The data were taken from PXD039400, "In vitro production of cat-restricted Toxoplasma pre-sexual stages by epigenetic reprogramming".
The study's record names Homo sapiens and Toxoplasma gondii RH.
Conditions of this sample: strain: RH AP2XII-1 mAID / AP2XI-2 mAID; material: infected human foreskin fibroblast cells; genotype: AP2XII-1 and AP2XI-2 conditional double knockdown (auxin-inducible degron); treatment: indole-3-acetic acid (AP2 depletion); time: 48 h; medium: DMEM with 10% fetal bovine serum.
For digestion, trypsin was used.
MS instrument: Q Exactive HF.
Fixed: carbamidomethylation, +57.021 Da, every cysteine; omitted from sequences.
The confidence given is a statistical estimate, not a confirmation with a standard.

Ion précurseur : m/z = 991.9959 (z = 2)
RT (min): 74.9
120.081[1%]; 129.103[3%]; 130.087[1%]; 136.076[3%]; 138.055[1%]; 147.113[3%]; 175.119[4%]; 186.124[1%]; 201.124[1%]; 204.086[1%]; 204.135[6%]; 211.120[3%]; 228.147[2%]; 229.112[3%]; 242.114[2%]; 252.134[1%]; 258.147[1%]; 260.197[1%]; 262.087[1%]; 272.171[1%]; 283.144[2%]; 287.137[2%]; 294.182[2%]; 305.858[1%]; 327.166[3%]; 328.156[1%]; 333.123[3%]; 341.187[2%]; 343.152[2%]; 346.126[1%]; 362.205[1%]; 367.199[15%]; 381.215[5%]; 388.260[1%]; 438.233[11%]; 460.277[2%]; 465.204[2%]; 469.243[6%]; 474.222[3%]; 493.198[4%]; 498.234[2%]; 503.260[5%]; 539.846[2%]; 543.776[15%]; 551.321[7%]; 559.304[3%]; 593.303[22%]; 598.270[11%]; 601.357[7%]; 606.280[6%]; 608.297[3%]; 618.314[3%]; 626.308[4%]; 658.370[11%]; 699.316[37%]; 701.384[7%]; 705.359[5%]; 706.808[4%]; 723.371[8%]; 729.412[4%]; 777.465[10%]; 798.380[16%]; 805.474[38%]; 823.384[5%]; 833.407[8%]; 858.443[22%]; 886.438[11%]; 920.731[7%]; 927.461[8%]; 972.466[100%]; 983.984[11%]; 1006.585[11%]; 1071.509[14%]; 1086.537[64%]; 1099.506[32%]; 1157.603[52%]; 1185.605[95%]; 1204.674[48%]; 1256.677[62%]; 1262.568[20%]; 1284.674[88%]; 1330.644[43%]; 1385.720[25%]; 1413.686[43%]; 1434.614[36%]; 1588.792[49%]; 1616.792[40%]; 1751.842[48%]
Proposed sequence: ARPSFVAENNVVTCAYGK
How sure: 0.99
Mods: only the fixed ones | Molecular formula: C86H135N25O27S | Calculated monoisotopic mass: 1981.9680 Da | Precursor error: +4.7 ppm | Intensity explained: 52% | Bonds covered: 13 of 17 | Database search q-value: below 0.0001 | Protein's organism: Toxoplasma gondii | Precursor neutral mass: 1981.977 Da | Order not shown by the fragments: A1-R2, P3-F5
Labelled peaks:
- b_11, 1185.605
- b_12, 1284.674
- b_10, 1086.537
- a_12, 1256.677
- a_11, 1157.603
- a_15, 1588.792
- b_15, 1616.792
- y_6, 699.316
- b_13, 1385.720
- b_11 2+, 593.303
- b_8, 858.443
- y_7, 798.380
- y_3, 367.199
- b_10 2+, 543.776
- b_6, 658.370
- y_5, 598.270
- y_4, 438.233
- y_2, 204.135
- b_7, 729.412
- b_2-NH3, 211.120
- y_1, 147.113
- internal TCA, 333.123
- y_1-H2O, 129.103
- b_5, 559.304
- imm Y, 136.076
- b_2, 228.147
- y_1-NH3, 130.087
- y_2-H2O, 186.124
- imm F, 120.081